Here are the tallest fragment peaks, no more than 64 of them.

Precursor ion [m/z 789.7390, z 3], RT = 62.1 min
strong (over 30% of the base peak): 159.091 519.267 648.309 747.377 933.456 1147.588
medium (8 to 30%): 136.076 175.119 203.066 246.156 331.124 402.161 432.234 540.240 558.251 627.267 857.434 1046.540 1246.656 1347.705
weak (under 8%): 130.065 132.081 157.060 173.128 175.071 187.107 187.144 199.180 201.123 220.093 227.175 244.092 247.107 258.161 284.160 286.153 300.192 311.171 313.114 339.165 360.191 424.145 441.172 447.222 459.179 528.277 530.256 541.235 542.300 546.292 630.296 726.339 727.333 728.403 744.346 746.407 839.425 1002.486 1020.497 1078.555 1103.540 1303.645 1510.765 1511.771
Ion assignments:
- y1 +R, 175.119
- y2 +A, 246.156
- y3 +W, 432.234
- y4 +S, 519.267
- y5 +E, 648.309
- y6 +V, 747.377
- y7 +W, 933.456
- y8 +L, 1046.540
- y9 +T, 1147.588
- y10 +V, 1246.656
- y11 +T, 1347.705
- y12 +Y, 1510.765
- b2 +SD, 203.066
- b3 +Q, 331.124
- b4 +A, 402.161
- b5 +G, 459.179
- b6 +V, 558.251
- b8 +SV, 744.346
- b9 +L, 857.434
- b10 +Y, 1020.497
- y5-H2O, 630.296
- b3-H2O, 313.114
- b5-H2O, 441.172
- b6-H2O, 540.240
- b7-H2O, 627.267
- b8-H2O, 726.339
- b9-H2O, 839.425
- b10-H2O, 1002.486
- b11-H2O, 1103.540
- b13-H2O, 1303.645
- a2, 175.071
- a6, 530.256
- int. TV-CO, 173.128
- int. VS, 187.107
- int. TV, 201.123
- int. DQ, 244.092
- int. WV-CO, 258.161
- int. WV, 286.153
- int. SVL, 300.192
- int. LWVE, 528.277
- Imm-Y, 136.076
- Imm-W, 159.091
- y12 M+1, 1511.771
Rank 1: SDQAGVSVLYTVTLWVESWAR
How sure: very high, 99%
Also possible: none in contention
Calculated mass: 2366.1907 Da
Error: +1.9 ppm
Matched intensity: 88%
Bonds covered: 18 of 20
Protein: Interleukin-12 receptor subunit beta-1 (IL12RB1, P42701)
Neutral mass: 2366.195 Da

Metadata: This sample is of Homo sapiens origin. Peptide fragmentation: HCD.